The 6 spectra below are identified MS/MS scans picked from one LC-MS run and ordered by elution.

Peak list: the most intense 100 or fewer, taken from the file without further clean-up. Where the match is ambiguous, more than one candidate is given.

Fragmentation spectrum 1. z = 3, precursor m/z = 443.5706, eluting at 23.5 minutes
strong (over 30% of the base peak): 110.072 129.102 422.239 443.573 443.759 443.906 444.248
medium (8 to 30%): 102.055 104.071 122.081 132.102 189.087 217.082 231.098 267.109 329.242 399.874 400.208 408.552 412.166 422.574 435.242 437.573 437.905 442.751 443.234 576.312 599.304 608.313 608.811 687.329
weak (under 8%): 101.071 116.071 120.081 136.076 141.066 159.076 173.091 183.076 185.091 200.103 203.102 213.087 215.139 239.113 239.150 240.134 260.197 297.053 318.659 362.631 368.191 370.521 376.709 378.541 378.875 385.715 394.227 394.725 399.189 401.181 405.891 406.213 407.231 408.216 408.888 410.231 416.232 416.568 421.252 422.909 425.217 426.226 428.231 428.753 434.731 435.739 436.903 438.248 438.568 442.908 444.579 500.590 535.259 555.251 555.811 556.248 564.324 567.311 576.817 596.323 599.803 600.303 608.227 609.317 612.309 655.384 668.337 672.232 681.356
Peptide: HEM[Oxidation]EEIRKKL
How sure: confident
From protein: Structural maintenance of chromosomes protein 1A (SMC1A, Q14683)
Ion assignments: 102.06 = imm. E | 110.07 = imm. H | 132.10 = y1+ | 239.11 = a2+ | 260.20 = y2+ | 267.11 = b2+ | 329.24 = y5++ | 422.24 = parent-CH4SO+++ | 422.57 = parent-CH4SO+++ isotope | 422.91 = parent-CH4SO+++ 2nd isotope | 443.57 = parent+++ | 443.91 = parent+++ isotope | 535.26 = b8++ | 564.32 = y9-CH4SO++ | 596.32 = y9++ | 599.30 = b9++ | 599.80 = b9++ isotope | 600.30 = b9++ 2nd isotope | 608.23 = b5-CH4SO+ | 672.23 = b5+

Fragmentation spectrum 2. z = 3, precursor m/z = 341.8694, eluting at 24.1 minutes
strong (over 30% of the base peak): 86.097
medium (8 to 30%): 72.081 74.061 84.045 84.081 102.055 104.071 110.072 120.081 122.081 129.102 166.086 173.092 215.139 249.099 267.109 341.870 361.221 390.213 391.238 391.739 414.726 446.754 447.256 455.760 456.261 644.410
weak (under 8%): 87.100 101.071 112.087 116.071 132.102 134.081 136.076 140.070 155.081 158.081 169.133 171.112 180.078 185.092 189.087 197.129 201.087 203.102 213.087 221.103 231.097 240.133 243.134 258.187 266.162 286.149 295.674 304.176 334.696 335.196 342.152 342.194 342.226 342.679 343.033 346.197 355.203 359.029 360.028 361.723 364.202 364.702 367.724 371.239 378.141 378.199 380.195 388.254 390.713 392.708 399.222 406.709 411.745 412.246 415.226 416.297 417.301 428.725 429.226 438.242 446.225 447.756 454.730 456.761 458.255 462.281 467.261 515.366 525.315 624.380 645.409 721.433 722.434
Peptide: LEHEVKRL
How sure: confident
From protein: Rab11 family-interacting protein 4 (RAB11FIP4, Q86YS3)
Ion assignments: 72.08 = imm. V | 84.05 = imm. E-H2O | 84.08 = imm. K-NH3 | 86.10 = imm. L/I | 87.10 = imm. L/I isotope | 102.06 = imm. E | 110.07 = imm. H | 112.09 = imm. R-NH3 | 132.10 = y1+ | 215.14 = a2+ | 243.13 = b2+ | 249.10 = int EH-H2O | 258.19 = y4++ | 267.11 = int EH | 304.18 = y7+++ | 341.87 = parent+++ | 380.20 = b3+ | 391.24 = y6++ | 391.74 = y6++ isotope | 416.30 = y3+ | 417.30 = y3+ isotope | 438.24 = b7-NH3++ | 446.75 = b7++ | 447.26 = b7++ isotope | 447.76 = b7++ 2nd isotope | 455.76 = y7++ | 456.26 = y7++ isotope | 456.76 = y7++ 2nd isotope | 515.37 = y4+ | 644.41 = y5+ | 645.41 = y5+ isotope

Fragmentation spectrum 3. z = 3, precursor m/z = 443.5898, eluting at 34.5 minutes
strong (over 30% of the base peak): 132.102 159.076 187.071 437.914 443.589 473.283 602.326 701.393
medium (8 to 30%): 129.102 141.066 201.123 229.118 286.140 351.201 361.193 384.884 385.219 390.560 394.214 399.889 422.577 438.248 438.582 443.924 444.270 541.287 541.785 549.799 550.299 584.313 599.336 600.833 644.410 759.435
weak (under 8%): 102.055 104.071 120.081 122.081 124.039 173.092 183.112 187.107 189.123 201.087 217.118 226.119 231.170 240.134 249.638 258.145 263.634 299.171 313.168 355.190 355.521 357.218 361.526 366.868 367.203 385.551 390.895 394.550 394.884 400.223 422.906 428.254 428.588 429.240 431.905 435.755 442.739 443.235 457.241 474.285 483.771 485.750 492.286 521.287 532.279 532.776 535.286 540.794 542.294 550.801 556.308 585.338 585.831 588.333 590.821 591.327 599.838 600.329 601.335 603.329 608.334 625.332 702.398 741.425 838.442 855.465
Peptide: KEREVVNKDVL
How sure: confident
From protein: DNA replication licensing factor MCM7 (MCM7, P33993)
Ion assignments: 102.06 = imm. E | 132.10 = y1+ | 231.17 = y2+ | 240.13 = b2-H2O+ | 258.15 = b2+ | 263.63 = b4-NH3++ | 313.17 = b5-NH3++ | 385.22 = int REV | 437.91 = parent-NH3+++ | 438.25 = parent-NH3+++ isotope | 438.58 = parent-NH3+++ 2nd isotope | 443.59 = parent+++ | 443.92 = parent+++ isotope | 457.24 = int VNKD | 483.77 = b8-NH3++ | 492.29 = b8++ | 540.79 = b9-H2O++ | 541.29 = b9-NH3++ | 541.79 = b9-NH3++ isotope | 549.80 = b9++ | 550.30 = b9++ isotope | 550.80 = b9++ 2nd isotope | 588.33 = y5+ | 590.82 = b10-NH3++ | 591.33 = b10-NH3++ isotope | 599.34 = b10++ | 599.84 = b10++ isotope | 600.83 = y10++ | 601.34 = y10++ isotope | 625.33 = b5-NH3+ | 741.43 = b6+ | 838.44 = b7-NH3+ | 855.47 = b7+

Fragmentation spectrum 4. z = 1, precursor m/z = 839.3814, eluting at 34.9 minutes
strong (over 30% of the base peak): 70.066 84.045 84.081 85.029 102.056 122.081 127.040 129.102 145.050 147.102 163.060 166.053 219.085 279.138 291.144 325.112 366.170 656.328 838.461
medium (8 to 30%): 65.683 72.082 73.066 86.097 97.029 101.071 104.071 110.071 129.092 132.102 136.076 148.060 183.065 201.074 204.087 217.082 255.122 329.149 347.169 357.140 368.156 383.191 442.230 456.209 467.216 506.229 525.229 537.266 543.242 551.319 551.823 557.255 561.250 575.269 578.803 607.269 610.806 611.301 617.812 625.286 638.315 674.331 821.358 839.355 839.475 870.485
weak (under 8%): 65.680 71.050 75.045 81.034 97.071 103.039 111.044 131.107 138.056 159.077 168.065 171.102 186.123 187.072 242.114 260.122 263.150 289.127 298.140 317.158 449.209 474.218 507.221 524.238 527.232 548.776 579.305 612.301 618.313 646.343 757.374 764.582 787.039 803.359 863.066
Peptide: VDTGTSLM[Oxidation]
How sure: confident
From protein: Cathepsin D (CTSD, P07339)
Ion assignments: 72.08 = imm. V | 86.10 = imm. L/I | 102.06 = y1-CH4SO+ | 166.05 = y1+ | 242.11 = int TGT-H2O | 260.12 = int TGT | 279.14 = y2+ | 366.17 = y3+ | 449.21 = y4-H2O+ | 456.21 = b5-H2O+ | 467.22 = y4+ | 474.22 = b5+ | 506.23 = y5-H2O+ | 524.24 = y5+ | 543.24 = b6-H2O+ | 561.25 = b6+ | 607.27 = y6-H2O+ | 625.29 = y6+ | 646.34 = a7+ | 656.33 = b7-H2O+ | 674.33 = b7+

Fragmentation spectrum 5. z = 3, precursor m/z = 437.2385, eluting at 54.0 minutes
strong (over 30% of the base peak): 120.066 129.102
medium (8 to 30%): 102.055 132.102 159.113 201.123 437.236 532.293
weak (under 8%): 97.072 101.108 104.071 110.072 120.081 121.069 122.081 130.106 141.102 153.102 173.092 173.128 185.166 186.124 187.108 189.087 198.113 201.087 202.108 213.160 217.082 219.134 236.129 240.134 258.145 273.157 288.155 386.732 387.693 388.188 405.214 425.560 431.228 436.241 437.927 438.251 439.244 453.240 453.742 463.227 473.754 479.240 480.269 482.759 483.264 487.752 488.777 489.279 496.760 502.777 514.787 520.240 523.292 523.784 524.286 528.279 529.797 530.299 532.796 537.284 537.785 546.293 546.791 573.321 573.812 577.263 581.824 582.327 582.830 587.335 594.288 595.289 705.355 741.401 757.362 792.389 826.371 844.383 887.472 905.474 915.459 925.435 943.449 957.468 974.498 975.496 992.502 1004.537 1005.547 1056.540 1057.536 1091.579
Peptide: KEFDGKSLVSVT
How sure: confident
Ion assignments: 101.11 = a1+ | 102.06 = y1-H2O+ | 120.07 = y1+ | 120.08 = imm. F | 121.07 = y1+ isotope | 159.11 = int VS-CO | 185.17 = int LV-CO | 186.12 = int GK | 187.11 = int VS | 201.12 = y2-H2O+ | 213.16 = int LV | 219.13 = y2+ | 240.13 = b2-H2O+ | 258.15 = b2+ | 273.16 = int GKS | 288.16 = y3-H2O+ | 386.73 = y8-H2O++ | 387.69 = b7-H2O++ | 388.19 = b3-NH3+ | 405.21 = b3+ | 437.24 = parent+++ | 453.24 = b8++ | 453.74 = b8++ isotope | 502.78 = b9++ | 520.24 = b4+ | 537.28 = b10-H2O++ | 537.79 = b10-H2O++ isotope | 546.29 = b10++ | 546.79 = b10++ isotope | 577.26 = b5+ | 587.34 = y6-H2O+ | 705.36 = b6+ | 792.39 = b7+ | 887.47 = b8-H2O+ | 905.47 = b8+ | 1004.54 = b9+ | 1005.55 = b9+ isotope | 1091.58 = b10+

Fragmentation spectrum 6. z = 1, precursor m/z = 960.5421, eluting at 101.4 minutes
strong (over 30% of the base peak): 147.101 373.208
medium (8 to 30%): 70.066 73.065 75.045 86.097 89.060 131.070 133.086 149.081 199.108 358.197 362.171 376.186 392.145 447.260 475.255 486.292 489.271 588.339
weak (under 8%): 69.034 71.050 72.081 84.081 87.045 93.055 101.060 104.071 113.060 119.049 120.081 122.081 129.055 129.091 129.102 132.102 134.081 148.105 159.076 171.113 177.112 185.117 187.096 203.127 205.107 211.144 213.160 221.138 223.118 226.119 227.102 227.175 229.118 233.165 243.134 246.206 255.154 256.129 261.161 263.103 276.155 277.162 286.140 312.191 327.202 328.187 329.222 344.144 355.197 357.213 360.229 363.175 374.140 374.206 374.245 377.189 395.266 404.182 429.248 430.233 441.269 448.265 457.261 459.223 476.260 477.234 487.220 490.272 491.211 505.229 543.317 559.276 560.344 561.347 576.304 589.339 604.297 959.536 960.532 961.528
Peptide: VDFLLPTGV
How sure: confident
From protein: Phosphatidylinositol 4,5-bisphosphate 3-kinase catalytic subunit delta isoform (PIK3CD, O00329)
Ion assignments: 70.07 = imm. P | 72.08 = imm. V | 86.10 = imm. L/I | 120.08 = imm. F | 256.13 = int PTG | 276.16 = y3+ | 312.19 = int LPT | 355.20 = y4-H2O+ | 362.17 = b3+ | 363.18 = b3+ isotope | 373.21 = y4+ | 374.25 = int FLL | 376.19 = int DFL | 377.19 = int DFL isotope | 447.26 = a4+ | 448.27 = a4+ isotope | 475.26 = b4+ | 476.26 = b4+ isotope | 486.29 = y5+ | 489.27 = int DFLL | 490.27 = int DFLL isotope | 560.34 = a5+ | 561.35 = a5+ isotope | 588.34 = b5+ | 589.34 = b5+ isotope

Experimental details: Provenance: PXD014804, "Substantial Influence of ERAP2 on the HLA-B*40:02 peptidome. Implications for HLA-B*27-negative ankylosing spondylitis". The origin of the sample is Homo sapiens. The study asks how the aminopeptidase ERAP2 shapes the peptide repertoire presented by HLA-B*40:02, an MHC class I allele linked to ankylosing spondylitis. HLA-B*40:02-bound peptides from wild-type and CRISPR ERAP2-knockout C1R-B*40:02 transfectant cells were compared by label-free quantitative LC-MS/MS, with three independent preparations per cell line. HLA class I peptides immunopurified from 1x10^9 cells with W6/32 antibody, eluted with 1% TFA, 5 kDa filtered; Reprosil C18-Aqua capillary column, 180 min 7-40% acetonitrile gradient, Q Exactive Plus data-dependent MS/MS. Recorded for this sample: strain: HMy2.C1R transfected with HLA-B*40:02; material: B lymphoblastoid cells; extract: HLA class I-bound peptides (W6/32 immunoaffinity, acid elution). The spectra come from peptides that were not subjected to protease digestion. Fragment ions were generated by HCD.